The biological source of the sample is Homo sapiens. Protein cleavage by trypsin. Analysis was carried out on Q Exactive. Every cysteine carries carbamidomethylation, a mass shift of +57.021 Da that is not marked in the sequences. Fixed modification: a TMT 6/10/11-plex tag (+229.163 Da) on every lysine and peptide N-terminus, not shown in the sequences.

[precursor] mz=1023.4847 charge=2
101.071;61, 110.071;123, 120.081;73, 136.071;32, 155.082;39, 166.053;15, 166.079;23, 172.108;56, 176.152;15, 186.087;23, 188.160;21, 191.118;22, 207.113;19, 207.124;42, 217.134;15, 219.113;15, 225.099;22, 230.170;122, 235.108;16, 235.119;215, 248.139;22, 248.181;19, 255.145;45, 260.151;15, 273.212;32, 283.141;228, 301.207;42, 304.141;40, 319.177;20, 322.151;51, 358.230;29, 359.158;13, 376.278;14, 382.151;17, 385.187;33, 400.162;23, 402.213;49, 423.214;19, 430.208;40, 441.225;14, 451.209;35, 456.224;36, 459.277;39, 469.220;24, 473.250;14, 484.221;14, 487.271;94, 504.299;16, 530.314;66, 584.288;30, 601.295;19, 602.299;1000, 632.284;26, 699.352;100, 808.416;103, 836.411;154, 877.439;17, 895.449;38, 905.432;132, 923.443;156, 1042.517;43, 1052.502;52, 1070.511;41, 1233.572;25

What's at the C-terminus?
Phenylalanine, i.e. F.

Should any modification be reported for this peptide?
No, nothing to report.

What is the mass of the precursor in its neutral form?
The calculation (m/z − 1.00728) × 2 returns 2044.955 Da.

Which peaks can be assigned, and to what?
mz,ion
301.207,b1
358.230,b2
487.271,b3
602.299,b4
699.352,b5
836.411,b6
923.443,b7
1070.511,b8
1233.572,b9
905.432,b14^2+
219.113,y2-H2O
584.288,b4-H2O
1052.502,b8-H2O
273.212,a1
459.277,a3
808.416,a6
895.449,a7
1042.517,a8
155.082,int. PG
186.087,int. GQ
207.113,int. SF-CO
207.124,int. PH-CO
225.099,int. HS
235.108,int. SF
235.119,int. PH
283.141,int. PGQ
304.141,int. PHS-H2O
322.151,int. PHS
430.208,int. FPGQ
469.220,int. PHSF
632.284,int. PHSFY
101.071,imm. Q
110.071,imm. H
120.081,imm. F
230.170,tag ion

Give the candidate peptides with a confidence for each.
AGEDPHSFYFPGQFAF
Reliability: confident

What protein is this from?
Retinoic acid receptor responder protein 2 (RARRES2, Q99969), residues 141 to 156.